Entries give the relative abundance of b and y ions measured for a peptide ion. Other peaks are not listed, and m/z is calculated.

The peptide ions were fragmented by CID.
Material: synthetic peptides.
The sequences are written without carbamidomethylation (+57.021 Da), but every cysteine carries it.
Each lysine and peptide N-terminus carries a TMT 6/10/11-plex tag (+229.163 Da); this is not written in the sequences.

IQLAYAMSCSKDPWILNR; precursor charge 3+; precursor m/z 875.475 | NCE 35
913.981:1.000 b12++
798.462:0.670 y6
655.434:0.060 b4
818.497:0.060 b5
471.313:0.050 b2
1141.585:0.050 y17++
584.397:0.040 b3
889.534:0.040 b6
1020.575:0.040 b7
1225.652:0.040 b17++
343.254:0.030 b1
856.467:0.030 b11++
1055.547:0.030 b14++
759.408:0.020 y10++
802.924:0.020 y11++
985.495:0.020 y14++
1077.556:0.020 y16++
1357.779:0.020 y9
402.246:0.010 y3
903.963:0.010 y13++

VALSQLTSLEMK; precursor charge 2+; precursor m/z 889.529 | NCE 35
937.523:1.000 y6
1265.697:0.810 y9
836.475:0.690 y5
507.316:0.680 y2
728.450:0.680 b5
841.534:0.680 b6
400.276:0.670 b2
1449.818:0.610 y11
513.360:0.600 b3
1050.607:0.590 y7
636.359:0.530 y3
1271.741:0.490 b10
329.239:0.460 b1
942.582:0.370 b7
600.392:0.340 b4
1378.781:0.340 y10
749.443:0.330 y4
376.276:0.320 y1
1178.665:0.300 y8
1029.614:0.160 b8
1402.781:0.160 b11
1142.698:0.110 b9

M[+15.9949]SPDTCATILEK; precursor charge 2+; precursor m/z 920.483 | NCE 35
1164.650:1.000 y8
676.317:0.510 b4
1376.729:0.470 y10
618.402:0.340 y3
376.276:0.310 y1
1463.761:0.270 y11
731.486:0.240 y4
1464.691:0.240 b11
832.534:0.200 y5
903.571:0.180 y6
377.206:0.170 b1
1063.602:0.170 y7
505.318:0.160 y2
464.238:0.120 b2
1109.480:0.110 b8
1222.565:0.100 b9
1335.649:0.080 b10
1008.433:0.060 b7
640.342:0.020 y9++
777.365:0.020 b5
1279.677:0.020 y9
532.305:0.010 y7++
561.290:0.010 b3

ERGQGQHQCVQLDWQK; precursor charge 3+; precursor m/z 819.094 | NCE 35
883.434:1.000 b13++
690.414:0.610 y3
769.378:0.540 b11++
1150.591:0.290 b8
805.441:0.220 y4
575.799:0.190 b8++
705.349:0.180 b10++
918.525:0.180 y5
1040.503:0.160 b15++
655.815:0.150 b9++
1046.583:0.140 y6
376.276:0.130 y1
885.474:0.120 b6
504.334:0.100 y2
511.770:0.100 b7++
976.473:0.090 b14++
1022.533:0.090 b7
785.904:0.070 y10++
1305.682:0.070 y8
1049.034:0.060 y15++
757.415:0.050 b5
1145.652:0.050 y7
515.314:0.040 b2
700.394:0.040 b4
359.213:0.030 b1
970.984:0.030 y14++
443.241:0.020 b6++
653.345:0.020 y8++
717.374:0.020 y9++
849.933:0.020 y11++
1433.741:0.020 y9
379.211:0.010 b5++
572.335:0.010 b3
825.920:0.010 b12++
1409.691:0.010 b10